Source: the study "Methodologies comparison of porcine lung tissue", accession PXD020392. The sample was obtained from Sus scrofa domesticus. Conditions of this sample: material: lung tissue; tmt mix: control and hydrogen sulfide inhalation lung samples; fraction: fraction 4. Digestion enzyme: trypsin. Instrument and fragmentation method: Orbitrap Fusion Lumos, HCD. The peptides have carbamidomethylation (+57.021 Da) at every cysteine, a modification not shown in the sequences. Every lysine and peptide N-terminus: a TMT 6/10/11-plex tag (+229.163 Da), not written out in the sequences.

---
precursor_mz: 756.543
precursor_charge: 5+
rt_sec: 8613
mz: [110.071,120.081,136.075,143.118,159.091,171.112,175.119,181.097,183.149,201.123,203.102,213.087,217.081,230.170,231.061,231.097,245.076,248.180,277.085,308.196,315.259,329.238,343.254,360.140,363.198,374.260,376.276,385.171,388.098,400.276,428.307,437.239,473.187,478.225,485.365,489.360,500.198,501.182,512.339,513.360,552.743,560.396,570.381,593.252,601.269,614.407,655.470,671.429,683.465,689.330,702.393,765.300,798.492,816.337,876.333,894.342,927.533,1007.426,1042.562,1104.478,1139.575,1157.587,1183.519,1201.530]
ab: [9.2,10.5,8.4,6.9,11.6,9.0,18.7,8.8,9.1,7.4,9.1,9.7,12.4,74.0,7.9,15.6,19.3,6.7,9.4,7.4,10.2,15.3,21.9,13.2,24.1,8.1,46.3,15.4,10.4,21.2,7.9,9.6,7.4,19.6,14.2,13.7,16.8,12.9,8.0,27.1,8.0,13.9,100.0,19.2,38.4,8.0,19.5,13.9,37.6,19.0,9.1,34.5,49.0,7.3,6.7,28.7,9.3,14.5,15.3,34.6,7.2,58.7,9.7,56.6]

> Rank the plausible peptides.
LGLGIDEDDPTADDSSAAVTEEM(ox)PPLEGDDDTSR
How sure: very strong
Other candidates: n/a

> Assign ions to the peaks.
{"b4": 570.38, "whole tag": 230.17, "b9": 1157.59, "y11": 1201.53, "b6": 798.49, "y11^2": 601.27, "b5": 683.47, "y10": 1104.48, "y7": 765.30, "y8": 894.34, "b3": 513.36, "y3": 363.20, "b1": 343.25, "b2": 400.28, "y4": 478.23, "a5": 655.47, "internal DE": 245.08, "y5": 593.25, "y1": 175.12, "internal PTADD": 500.20, "internal TE": 231.10, "internal DPTA": 385.17, "b8": 1042.56, "y9": 1007.43, "a3": 485.37, "internal TEE": 360.14, "internal DT": 217.08, "a1": 315.26, "y11-18": 1183.52, "internal DP": 213.09, "internal PPLE": 437.24, "internal EM(ox)": 277.09, "b7": 927.53, "internal TE-28": 203.10, "internal GL": 171.11, "y10^2": 552.74, "internal DD": 231.06, "internal PPL": 308.20, "internal IDED": 473.19, "internal VT": 201.12, "b9-18": 1139.58, "internal GL-28": 143.12, "y8-18": 876.33}

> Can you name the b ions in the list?
b1, b2, b3, b4, b5, b6, b7, b8 and b9.

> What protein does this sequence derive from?
Heat shock protein HSP 90-alpha (HSP90AA1, O02705), residues 695 to 728; it is shared, with other genes numbering 3.

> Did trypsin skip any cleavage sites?
It has none.

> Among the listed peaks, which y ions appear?
y1, y3, y4, y5, y7, y8, y9, y10 and y11.